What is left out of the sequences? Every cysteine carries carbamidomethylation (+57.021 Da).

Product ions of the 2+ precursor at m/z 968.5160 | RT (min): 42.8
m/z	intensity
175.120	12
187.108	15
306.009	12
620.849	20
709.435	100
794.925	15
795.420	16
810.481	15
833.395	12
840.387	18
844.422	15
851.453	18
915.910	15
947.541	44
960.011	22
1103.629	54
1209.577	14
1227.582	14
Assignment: SFIGAGYHGVHTPPVIQR
Probability: 90%
Could also be: none found
Monoisotopic mass: 1935.0115 Da; Explained intensity: 82%; Protein's organism: Brucella abortus; Measured neutral mass: 1935.017 Da
Peaks accounted for:
175.120 → y1
709.435 → y6
810.481 → y7
947.541 → y8
1103.629 → y10
620.849 → y11++
794.925 → y15++
851.453 → y16++
833.395 → b8
1227.582 → b12
1209.577 → b12-H2O
960.011 → parent-NH3++
795.420 → y15++ 13C

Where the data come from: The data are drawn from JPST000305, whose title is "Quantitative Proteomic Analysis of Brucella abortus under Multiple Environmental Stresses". Taxon: Brucella abortus. Experimental condition: strain: 104-M; material: cells. Protease for the digest: trypsin. Spectra were acquired on Q Exactive.